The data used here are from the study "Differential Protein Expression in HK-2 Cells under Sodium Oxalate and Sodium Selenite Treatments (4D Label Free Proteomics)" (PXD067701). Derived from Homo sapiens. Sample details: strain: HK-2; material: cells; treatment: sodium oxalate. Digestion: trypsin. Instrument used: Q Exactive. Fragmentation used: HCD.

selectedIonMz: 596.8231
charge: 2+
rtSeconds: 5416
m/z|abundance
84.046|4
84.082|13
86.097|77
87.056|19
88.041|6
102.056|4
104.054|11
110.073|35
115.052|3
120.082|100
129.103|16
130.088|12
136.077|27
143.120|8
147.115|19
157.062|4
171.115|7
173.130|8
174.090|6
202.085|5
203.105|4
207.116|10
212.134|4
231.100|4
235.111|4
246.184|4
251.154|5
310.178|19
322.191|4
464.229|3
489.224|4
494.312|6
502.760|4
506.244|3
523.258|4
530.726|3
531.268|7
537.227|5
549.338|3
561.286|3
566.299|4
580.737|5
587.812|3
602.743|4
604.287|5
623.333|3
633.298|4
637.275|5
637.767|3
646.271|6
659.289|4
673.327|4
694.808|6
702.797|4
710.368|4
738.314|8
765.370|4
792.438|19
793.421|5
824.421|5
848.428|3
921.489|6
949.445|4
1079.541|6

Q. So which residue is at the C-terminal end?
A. The residue is lysine (K).

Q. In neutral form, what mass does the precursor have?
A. 1191.632 Da, from (m/z − 1.00728) × 2.

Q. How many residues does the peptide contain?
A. The peptide has 12 residues.

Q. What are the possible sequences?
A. LGTEGGEGFVVK
Conf.: near certain
Runners-up: none close

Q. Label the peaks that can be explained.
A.
y1 147.115
y2 246.184
y5 549.338
y8 792.438
y9 921.489
y11 1079.541
b2 171.115
y1-H2O 129.103
y1-NH3 130.088
y10-H2O²⁺ 502.760
y11-H2O²⁺ 531.268
a2 143.120
precursor-H2O²⁺ 587.812
internal GG-CO 87.056
internal GG 115.052
internal TE-CO 203.105
internal TE 231.100
imm. E-H2O 84.046
imm. K-NH3 84.082
imm. L/I 86.097
imm. E 102.056
imm. F 120.082

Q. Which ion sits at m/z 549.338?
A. m/z 549.338: y5, the last 5 residues (GFVVK), charge 1+.

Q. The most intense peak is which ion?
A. It is imm. F at m/z 120.082: the immonium ion of phenylalanine.